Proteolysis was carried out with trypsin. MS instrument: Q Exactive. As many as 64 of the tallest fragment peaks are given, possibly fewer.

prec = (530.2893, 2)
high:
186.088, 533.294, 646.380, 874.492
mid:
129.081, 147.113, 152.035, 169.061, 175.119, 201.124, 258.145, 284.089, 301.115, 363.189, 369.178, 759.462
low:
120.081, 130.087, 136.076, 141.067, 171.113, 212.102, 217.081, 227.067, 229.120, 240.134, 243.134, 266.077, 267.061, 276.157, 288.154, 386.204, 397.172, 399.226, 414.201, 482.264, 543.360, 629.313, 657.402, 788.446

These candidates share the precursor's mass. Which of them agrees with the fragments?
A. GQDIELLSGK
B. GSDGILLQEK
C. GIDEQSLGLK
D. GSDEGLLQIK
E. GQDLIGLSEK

Option E. Matched b and y ions per candidate: 7 for A, 2 for B, 2 for C, 1 for D and 10 for E.

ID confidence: 0.99
Peak identities: 147.113: y1 +K, 276.157: y2 +E, 363.189: y3 +S, 533.294: y5 +GL, 646.380: y6 +I, 759.462: y7 +L, 874.492: y8 +D, 186.088: b2 +GQ, 301.115: b3 +D, 414.201: b4 +L, 130.087: y1-NH3, 258.145: y2-H2O, 169.061: b2-NH3, 284.089: b3-NH3, 397.172: b4-NH3, 386.204: a4, 171.113: internal-IG, 201.124: internal-LS, 217.081: internal-SE, 229.120: internal-DL, 399.226: internal-DLIG